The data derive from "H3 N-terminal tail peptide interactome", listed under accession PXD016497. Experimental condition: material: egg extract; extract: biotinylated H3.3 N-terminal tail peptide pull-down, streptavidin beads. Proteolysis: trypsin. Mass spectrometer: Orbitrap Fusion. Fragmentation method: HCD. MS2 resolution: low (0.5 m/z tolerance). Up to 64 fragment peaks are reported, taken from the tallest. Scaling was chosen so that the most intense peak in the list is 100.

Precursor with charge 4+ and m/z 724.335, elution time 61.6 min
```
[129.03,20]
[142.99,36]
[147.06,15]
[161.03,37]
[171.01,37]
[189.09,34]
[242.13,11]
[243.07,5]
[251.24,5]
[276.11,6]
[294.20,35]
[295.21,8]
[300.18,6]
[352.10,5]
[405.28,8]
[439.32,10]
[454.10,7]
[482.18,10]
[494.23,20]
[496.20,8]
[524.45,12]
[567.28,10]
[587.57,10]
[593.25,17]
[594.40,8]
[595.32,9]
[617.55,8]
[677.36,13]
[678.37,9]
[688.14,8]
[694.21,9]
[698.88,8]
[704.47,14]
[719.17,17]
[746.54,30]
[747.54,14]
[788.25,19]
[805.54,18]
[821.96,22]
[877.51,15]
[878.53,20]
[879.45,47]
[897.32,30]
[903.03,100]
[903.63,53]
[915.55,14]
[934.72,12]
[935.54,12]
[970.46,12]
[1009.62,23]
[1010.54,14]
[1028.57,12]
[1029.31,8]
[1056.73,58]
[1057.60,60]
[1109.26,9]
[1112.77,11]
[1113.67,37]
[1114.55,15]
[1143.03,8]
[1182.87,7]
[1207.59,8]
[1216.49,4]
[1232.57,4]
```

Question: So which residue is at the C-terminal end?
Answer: That is lysine (K).

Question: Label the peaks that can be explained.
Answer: y1 at 147.06 | y2 at 294.20 | y4 at 494.23 | y5 at 593.25 | y7++ at 439.32 | y8++ at 496.20 | y12++ at 746.54 | y18++ at 1056.73 | y20+++ at 788.25 | y21++ at 1232.57 | y21+++ at 821.96 | b2 at 189.09 | b10 at 897.32 | b17++ at 903.03 | b19++ at 1009.62 | y1-H2O at 129.03 | y2-H2O at 276.11 | y3-H2O at 405.28 | b2-H2O at 171.01 | b3-H2O at 242.13 | b4-NH3 at 300.18 | a2 at 161.03 | y7 or y14++ at 877.51 | y23+++ or b10-H2O at 879.45 | y5 isotope at 594.40

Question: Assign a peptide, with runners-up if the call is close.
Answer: STAGDTHLGGEDFDNRMVNHFVAEFK (99%)

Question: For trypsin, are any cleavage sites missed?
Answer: Missed sites: 1, after R16.

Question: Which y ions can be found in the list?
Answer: y1, y2, y4, y5, y7, y8, y12, y18, y20 and y21.

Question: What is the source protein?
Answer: Heat shock 70 kDa protein (hspa1l.S, Q8AVE2), residues 221 to 246 (shared; other genes: 3).

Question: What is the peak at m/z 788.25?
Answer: Assignment for m/z 788.25: y20+++, i.e. the last 20 residues (HLGGEDFDNRMVNHFVAEFK), charge 3+.